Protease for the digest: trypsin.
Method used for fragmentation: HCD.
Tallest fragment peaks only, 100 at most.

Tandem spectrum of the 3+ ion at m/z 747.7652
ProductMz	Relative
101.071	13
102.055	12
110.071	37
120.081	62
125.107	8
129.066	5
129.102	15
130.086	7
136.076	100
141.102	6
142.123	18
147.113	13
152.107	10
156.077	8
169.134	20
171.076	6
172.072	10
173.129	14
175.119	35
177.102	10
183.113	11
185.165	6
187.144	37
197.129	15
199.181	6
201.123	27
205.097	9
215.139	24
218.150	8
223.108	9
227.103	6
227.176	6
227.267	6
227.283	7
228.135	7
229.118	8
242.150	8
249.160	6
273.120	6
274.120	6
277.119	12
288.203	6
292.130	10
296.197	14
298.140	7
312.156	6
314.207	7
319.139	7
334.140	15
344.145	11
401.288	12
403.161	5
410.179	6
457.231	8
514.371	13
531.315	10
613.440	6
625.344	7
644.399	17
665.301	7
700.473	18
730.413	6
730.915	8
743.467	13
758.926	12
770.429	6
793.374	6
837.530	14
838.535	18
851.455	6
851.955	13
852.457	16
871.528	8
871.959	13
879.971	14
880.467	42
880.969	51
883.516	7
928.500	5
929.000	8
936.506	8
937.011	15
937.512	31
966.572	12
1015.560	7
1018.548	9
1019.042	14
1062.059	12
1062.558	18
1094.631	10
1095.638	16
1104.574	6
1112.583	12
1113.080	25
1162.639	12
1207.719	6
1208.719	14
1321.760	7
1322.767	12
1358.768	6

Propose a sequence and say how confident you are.
LSLLN(+0.98)DILPVYQQVLAELAK
How sure: 95%
Could also be: none

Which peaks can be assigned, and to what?
* 136.076 = imm(Y)
* 201.123 = b2
* 644.399 = y6
* 129.102 = y1-H2O
* 173.129 = a2
* 296.197 = b3-H2O
* 147.113 = y1
* 743.467 = y7
* 101.071 = imm(Q)
* 1162.639 = y10
* 102.055 = imm(E)
* 183.113 = b2-H2O
* 344.145 = LN(+0.98)D internal
* 531.315 = y5
* 457.231 = LLN(+0.98)D internal
* 871.528 = y8
* 218.150 = y2
* 883.516 = b8
* 130.086 = y1-NH3
* 314.207 = b3
* 770.429 = b7
* 1358.768 = y12

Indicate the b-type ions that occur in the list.
b2, b3, b7 and b8.

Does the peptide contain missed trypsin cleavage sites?
None.

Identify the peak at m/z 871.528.
Assignment for m/z 871.528: y8, i.e. the last 8 residues (QVLAELAK), charge 1+.

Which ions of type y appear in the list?
y1, y2, y5, y6, y7, y8, y10 and y12.